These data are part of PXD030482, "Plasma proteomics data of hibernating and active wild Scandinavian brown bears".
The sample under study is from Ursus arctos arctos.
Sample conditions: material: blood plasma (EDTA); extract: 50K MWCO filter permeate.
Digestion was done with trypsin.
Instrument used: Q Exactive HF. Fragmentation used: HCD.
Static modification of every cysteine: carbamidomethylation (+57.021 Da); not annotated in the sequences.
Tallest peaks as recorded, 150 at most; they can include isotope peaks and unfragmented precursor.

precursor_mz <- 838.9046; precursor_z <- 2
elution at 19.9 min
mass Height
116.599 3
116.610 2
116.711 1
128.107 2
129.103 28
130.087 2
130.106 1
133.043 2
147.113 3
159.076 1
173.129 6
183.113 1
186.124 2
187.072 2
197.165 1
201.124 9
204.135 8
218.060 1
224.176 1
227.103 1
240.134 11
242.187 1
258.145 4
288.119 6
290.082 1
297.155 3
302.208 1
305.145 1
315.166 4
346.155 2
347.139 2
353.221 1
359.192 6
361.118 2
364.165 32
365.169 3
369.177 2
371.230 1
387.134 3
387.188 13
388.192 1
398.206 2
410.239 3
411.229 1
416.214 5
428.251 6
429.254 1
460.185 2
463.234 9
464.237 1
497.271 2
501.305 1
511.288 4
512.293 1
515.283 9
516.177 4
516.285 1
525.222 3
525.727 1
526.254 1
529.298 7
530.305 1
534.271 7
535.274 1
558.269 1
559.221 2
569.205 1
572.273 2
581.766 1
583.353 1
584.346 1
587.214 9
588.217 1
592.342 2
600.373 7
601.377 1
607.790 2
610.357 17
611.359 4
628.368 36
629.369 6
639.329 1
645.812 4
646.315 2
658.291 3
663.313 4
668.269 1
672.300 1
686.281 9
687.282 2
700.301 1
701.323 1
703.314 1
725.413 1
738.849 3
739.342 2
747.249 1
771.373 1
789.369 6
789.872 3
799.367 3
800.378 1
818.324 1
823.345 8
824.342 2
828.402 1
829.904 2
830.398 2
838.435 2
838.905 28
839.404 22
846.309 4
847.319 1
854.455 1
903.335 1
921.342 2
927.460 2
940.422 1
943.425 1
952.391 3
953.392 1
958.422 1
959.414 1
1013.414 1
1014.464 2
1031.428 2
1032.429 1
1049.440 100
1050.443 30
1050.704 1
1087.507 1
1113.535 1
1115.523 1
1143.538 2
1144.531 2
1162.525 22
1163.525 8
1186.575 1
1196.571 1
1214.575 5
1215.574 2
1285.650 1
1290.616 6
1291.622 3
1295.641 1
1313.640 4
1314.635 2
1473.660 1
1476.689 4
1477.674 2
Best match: VTGEKLPECEAVCGK (almost certain)
Formula: C69H117N19O25S2; Theoretical neutral mass: 1675.7909 Da; Precursor mass error: +2.2 ppm; Matched intensity: 88%; Backbone bonds with an ion: 14 of 14; Observed mass: 1675.795 Da; Residues the ladder does not order: none
Identified fragments:
  1049.440 y9
  628.368 b6
  364.165 y3
  1050.443 y9 isotope
  129.103 y1-H2O
  838.905 prec++
  1162.525 y10
  839.404 prec++ isotope
  610.357 b6-H2O
  387.188 b4
  240.134 b3-H2O
  686.281 internal PECEAV
  463.234 y4
  515.283 b5
  587.214 internal PECEA
  201.124 b2
  204.135 y2
  823.345 y7
  1163.525 y10 isotope
  534.271 y5
  600.373 a6
  629.369 b6 isotope
  359.192 a4
  288.119 internal TGE
  173.129 a2
  789.369 y14++
  1290.616 y11
  428.251 internal GEKL
  416.214 internal TGEK
  1214.575 b11
  1313.640 b12
  645.812 y11++
  611.359 b6-H2O isotope
  516.177 internal PECE
  258.145 b3
  315.166 internal GEK
  1476.689 y13
  663.313 y6
  387.134 internal PEC
  952.391 y8
  738.849 y13++
  147.113 y1
  789.872 y14++ isotope
  525.222 y9++
  1291.622 y11 isotope
  365.169 y3 isotope
  297.155 internal GEK-H2O
  830.398 prec-NH3++
  572.273 b10++
  1031.428 y9-H2O
  346.155 y3-H2O
  187.072 internal GE
  829.904 prec-H2O++
  497.271 b5-H2O
  607.790 b11++
  1215.574 b11 isotope
  1143.538 b10
  133.043 imm(C(cam))
  347.139 y3-NH3
  1314.635 b12 isotope
  130.087 y1-NH3
  460.185 internal CEAV
  186.124 y2-H2O
  361.118 internal CEA
  687.282 internal PECEAV isotope
  824.342 y7 isotope
  646.315 y11++ isotope
  369.177 b4-H2O
  371.230 internal EKL
  854.455 b8
  227.103 internal PE
  535.274 y5 isotope
  588.217 internal PECEA isotope
  159.076 internal TG
  183.113 b2-H2O
  516.285 b5 isotope
  601.377 a6 isotope
  1473.660 b13
  388.192 b4 isotope
  218.060 internal CG
  525.727 y9++ isotope
  581.766 y10++
  1032.429 y9-H2O isotope
  953.392 y8 isotope
  464.237 y4 isotope
  1285.650 a12
  429.254 internal GEKL isotope
  1295.641 b12-H2O
  1186.575 a11
  290.082 internal EC
  353.221 internal EKL-H2O
  130.106 y1-H2O isotope
  1196.571 b11-H2O
  242.187 internal KL
  701.323 y12-H2O++